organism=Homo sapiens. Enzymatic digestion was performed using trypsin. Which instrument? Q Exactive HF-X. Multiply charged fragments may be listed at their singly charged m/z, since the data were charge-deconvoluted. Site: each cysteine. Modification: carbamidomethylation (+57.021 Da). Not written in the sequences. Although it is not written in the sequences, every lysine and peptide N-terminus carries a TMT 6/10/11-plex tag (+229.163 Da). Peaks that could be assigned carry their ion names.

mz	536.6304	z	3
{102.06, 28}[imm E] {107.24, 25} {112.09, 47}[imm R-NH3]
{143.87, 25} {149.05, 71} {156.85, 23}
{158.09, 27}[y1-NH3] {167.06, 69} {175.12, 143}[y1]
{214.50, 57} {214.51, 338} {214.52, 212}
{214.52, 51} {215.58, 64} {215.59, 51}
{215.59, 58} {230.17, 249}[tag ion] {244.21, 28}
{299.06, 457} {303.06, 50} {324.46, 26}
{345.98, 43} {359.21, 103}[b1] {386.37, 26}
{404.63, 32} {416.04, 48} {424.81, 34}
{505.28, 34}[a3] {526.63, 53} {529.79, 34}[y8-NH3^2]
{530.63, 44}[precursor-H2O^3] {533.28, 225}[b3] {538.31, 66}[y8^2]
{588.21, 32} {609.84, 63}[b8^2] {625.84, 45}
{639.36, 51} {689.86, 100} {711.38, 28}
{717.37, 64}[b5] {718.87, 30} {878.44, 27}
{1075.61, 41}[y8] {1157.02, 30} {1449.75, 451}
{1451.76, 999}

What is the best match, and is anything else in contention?
1. ESSPSGSKSQR, 98%